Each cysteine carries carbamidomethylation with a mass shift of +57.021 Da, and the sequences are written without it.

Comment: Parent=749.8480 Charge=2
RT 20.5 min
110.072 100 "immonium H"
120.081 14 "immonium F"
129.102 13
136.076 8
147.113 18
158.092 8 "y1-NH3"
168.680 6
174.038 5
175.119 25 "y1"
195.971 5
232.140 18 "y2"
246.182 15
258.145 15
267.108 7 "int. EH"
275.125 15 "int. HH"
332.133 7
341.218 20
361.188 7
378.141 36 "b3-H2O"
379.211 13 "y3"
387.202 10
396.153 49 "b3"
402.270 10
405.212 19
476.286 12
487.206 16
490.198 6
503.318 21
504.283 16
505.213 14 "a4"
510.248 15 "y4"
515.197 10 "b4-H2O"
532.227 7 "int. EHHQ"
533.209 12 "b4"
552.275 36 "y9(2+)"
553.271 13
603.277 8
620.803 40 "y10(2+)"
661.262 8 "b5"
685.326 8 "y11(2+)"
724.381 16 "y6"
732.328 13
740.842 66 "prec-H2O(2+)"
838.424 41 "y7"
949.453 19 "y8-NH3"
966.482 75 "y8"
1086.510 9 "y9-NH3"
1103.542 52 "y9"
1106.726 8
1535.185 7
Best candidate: EEHHQNTIMFGR
P(correct): 0.99
Mods: none
Precursor error: +2.1 ppm
Intensity explained: 72%
Bonds covered: 10 of 11
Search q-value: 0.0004

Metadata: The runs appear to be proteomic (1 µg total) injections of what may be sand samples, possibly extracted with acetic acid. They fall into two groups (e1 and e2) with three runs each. Enzyme used for proteolysis: trypsin. The data were collected using HCD fragmentation.